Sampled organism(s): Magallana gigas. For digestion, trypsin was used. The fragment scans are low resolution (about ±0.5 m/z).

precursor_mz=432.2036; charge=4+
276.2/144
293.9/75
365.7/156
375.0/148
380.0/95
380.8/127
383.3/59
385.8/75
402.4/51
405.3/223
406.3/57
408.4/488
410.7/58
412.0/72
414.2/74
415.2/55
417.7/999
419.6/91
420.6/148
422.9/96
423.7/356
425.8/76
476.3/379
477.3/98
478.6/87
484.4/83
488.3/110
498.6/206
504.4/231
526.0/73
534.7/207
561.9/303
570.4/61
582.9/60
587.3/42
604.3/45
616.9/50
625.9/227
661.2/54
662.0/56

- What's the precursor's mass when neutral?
  (m/z − 1.00728) × 4 = 1724.785 Da.

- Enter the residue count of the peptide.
  The peptide is 15 residues long.

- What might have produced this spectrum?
  1) SKGPSDHHEFQAETR (confidence 99%)

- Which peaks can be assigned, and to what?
  276.2,y(2)
375.0,b(10)^3+
405.3,y(3)
406.3,y(3) isotope
417.7,b(11)^3+
423.7,b(8)^2+
476.3,y(4)
477.3,y(4) isotope
484.4,b(13)^3+
488.3,b(9)^2+
504.4,y(13)^3+
561.9,b(10)^2+
604.3,y(5)
625.9,b(11)^2+